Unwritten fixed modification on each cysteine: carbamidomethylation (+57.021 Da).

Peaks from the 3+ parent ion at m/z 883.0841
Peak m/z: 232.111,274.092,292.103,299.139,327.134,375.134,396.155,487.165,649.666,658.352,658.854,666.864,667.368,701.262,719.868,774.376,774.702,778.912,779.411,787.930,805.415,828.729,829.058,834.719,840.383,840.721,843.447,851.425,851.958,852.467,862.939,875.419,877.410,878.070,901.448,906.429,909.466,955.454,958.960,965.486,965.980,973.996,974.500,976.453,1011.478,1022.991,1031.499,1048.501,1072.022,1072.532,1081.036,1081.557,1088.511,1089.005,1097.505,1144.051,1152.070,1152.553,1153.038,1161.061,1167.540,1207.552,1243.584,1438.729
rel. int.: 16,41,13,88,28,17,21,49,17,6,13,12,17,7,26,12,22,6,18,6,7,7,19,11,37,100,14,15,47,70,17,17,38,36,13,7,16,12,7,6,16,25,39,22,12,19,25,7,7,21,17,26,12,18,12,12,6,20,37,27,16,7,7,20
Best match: YYCVDEDELQPYTNRRQNRK
Chance of being right: 90%
Formula: C112H171N35O38S; Precursor error: +2.3 ppm; Explained intensity: 49%; Species: Homo sapiens; Observed mass: 2646.230 Da
Marked peaks:
ion	m/z
a2	299.139
b2	327.134
internal CVD	375.134
b3	487.165
y10-NH3²⁺	658.352
y10²⁺	666.864
y10²⁺ 13C	667.368
b5	701.262
y18³⁺	774.376
y12-NH3²⁺	778.912
y19³⁺	828.729
y19³⁺ 13C	829.058
y13-NH3²⁺	843.447
y13²⁺	851.958
y13²⁺ 13C	852.467
parent-NH3³⁺	877.410
y14²⁺	909.466
y15-NH3²⁺	965.486
y15²⁺	973.996
y15²⁺ 13C	974.500
y16-NH3²⁺	1022.991
y16²⁺	1031.499
y17-H2O²⁺	1072.022
y17-NH3²⁺	1072.532
y17²⁺	1081.036
y18-H2O²⁺	1152.070
y18-NH3²⁺	1152.553
y18²⁺	1161.061

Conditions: Sample origin: Homo sapiens. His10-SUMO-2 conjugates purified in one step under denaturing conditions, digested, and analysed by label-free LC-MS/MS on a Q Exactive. Sample conditions: strain: U2OS; treatment: untreated; time: 0 h; extract: His10-SUMO-2 conjugate purification (denaturing). The fragments were produced by HCD.